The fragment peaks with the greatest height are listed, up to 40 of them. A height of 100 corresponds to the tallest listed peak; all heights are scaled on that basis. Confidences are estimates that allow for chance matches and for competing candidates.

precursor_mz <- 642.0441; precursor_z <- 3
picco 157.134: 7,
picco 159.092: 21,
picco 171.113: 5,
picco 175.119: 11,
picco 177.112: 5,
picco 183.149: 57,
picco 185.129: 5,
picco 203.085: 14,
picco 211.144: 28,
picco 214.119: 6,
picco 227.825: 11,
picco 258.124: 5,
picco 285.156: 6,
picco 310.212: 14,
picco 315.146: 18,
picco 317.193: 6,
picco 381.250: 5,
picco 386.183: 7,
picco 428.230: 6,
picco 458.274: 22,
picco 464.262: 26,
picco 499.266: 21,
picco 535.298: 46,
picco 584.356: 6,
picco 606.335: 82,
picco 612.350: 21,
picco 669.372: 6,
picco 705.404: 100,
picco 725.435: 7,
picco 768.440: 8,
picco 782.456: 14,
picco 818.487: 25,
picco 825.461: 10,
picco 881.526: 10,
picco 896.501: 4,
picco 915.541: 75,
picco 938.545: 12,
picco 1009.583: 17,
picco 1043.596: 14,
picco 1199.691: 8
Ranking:
  LAWQIIGVGAPIVAAFAAR - very strong
Mods: none | Elemental formula: C92H146N24O21 | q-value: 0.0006
Marked peaks:
- 705.40: y7
- 606.34: y6
- 915.54: y9
- 183.15: int PI-CO
- 535.30: y5
- 211.14: int PI
- 464.26: y4
- 818.49: y8
- 458.27: y9(2+)
- 499.27: b4
- 612.35: b5
- 159.09: imm. W
- 315.15: int WQ
- 1009.58: b10
- 1043.60: y11
- 782.46: b7
- 310.21: int PIV
- 938.55: b9
- 175.12: y1
- 881.53: b8
- 1199.69: y13
- 725.44: b6
- 157.13: a2
- 386.18: int AWQ
- 584.36: a5
- 317.19: y3
- 428.23: int WQI
- 214.12: int GVG
- 285.16: int GVGA
- 381.25: int APIV
- 185.13: b2
- 171.11: int IG
- 258.12: int AW

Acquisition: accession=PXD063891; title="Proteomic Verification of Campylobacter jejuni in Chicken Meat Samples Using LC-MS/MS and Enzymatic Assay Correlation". Sample conditions: material: bacterial colonies isolated from retail chicken meat; medium: selective agar, microaerobic, 37 °C; extract: whole-cell lysate, in-gel trypsin digest. Digestion enzyme: trypsin. Source instrument: Orbitrap Exploris 240.